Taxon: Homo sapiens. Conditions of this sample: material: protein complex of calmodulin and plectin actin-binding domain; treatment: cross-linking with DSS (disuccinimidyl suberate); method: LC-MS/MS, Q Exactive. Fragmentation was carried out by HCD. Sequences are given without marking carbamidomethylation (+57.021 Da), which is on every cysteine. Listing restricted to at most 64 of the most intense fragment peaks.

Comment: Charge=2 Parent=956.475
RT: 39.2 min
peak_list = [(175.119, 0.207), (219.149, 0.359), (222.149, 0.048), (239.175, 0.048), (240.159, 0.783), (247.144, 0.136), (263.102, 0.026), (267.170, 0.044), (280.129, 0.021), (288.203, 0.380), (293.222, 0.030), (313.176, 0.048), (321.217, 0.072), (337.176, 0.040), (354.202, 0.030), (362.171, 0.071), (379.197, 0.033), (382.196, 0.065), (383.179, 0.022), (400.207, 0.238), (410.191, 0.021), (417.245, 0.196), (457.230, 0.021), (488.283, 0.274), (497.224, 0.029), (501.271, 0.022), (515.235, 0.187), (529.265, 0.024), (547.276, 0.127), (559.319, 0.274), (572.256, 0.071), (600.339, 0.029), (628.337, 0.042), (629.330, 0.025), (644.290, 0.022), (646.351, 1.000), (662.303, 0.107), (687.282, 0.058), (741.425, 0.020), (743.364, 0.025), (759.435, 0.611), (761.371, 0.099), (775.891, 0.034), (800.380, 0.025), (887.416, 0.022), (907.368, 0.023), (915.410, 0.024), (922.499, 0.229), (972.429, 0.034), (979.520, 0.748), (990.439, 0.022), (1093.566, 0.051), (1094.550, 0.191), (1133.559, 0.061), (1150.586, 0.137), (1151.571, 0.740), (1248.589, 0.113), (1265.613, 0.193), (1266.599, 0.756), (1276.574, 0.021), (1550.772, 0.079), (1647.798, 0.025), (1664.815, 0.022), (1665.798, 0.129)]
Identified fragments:
175.12 y1+
288.20 y2+
417.25 y3+
488.28 y4+
559.32 y5+
646.35 y6+
759.44 y7+
922.50 y8+
979.52 y9+
1094.55 y10+
1151.57 y11+
1266.60 b11+
628.34 y6-H2O+
741.43 y7-H2O+
1133.56 y11-H2O+
219.15 int VF-CO
247.14 int VF
263.10 int FD
362.17 int VFD
Sequence: RVFDKDGN[Deamidated]GYISAAELR
Posterior probability: 0.85
Modified residues: deamidation on N8; Elemental formula: C83H130N24O28; Theoretical neutral mass: 1910.9486 Da; Matched intensity: 65%; Bond coverage: 11 of 16; Neutral mass: 1910.935 Da; Order not fixed by the main ion series: R1-D6